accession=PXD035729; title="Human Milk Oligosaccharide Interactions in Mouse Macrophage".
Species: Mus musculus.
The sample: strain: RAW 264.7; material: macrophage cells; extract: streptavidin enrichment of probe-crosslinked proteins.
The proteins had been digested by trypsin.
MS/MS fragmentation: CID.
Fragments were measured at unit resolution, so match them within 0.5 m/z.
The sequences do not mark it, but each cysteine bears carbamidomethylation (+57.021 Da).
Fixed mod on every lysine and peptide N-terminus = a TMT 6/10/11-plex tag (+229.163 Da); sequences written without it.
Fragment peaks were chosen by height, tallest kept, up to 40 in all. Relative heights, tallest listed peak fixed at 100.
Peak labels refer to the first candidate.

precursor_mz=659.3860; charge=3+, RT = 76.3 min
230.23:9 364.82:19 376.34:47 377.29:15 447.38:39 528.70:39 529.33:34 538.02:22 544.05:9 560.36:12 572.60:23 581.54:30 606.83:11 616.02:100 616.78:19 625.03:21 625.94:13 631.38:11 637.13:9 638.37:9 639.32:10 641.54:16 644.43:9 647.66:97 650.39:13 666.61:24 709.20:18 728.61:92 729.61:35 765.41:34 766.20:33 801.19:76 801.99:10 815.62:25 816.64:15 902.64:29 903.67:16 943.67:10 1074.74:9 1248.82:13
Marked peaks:
364.82 → y5++
376.34 → y1
377.29 → y1 iso1
447.38 → y2
538.02 → b10++
560.36 → y3
572.60 → b11-H2O++
581.54 → b11++
616.02 → b12-H2O++
625.03 → b12++
709.20 → b14++
728.61 → y5
729.61 → y5 iso1
765.41 → b15++
801.19 → b16++
815.62 → y6
816.64 → y6 iso1
902.64 → y7
903.67 → y7 iso1
1074.74 → b10
1248.82 → b12
Peptide call: AGAVTSSASLSSPALAK [0.99]
Chemical formula: C80[13C]8H152N20[15N]2O28
Theoretical neutral mass: 1975.1356 Da
Matched intensity: 64%
Bond coverage: 6 of 16
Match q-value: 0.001
Source protein: Treacle protein (Tcof1, O08784)
Measured neutral mass: 1975.136 Da